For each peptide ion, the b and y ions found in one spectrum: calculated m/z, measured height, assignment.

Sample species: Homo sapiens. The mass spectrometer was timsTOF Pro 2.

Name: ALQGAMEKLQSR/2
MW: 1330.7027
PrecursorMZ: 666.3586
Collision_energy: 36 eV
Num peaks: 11
313.187 353 b3
370.208 529 b4
390.210 999 y3
503.294 147 y4
631.389 793 y5
701.329 720 b7
760.431 691 y6
891.472 411 y7
962.509 147 y8
1019.530 705 y9
1147.589 309 y10

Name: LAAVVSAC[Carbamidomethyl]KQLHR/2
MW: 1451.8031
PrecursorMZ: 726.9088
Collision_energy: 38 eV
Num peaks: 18
256.166 171 b3
312.178 828 y2
355.234 815 b4
454.302 302 b5
541.334 131 b6
553.320 131 y4
612.372 526 b7
681.415 342 y5
772.402 776 b8
841.446 605 y6
912.483 999 y7
999.515 762 y8
1028.556 500 b10
1098.584 565 y9
1141.640 131 b11
1197.652 131 y10
1268.689 592 y11
1278.699 276 b12

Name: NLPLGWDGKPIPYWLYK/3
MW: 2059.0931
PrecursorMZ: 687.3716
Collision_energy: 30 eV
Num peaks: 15
228.134 553 b2
310.176 922 y2
423.260 968 y3
540.300 845 y8 2+
596.330 169 b11 2+
609.340 676 y4
632.858 353 y10 2+
783.411 999 y12 2+
811.922 661 y13 2+
868.464 384 y14 2+
869.456 645 y6
916.990 553 y15 2+
982.540 415 y7
1079.592 154 y8
1264.709 353 y10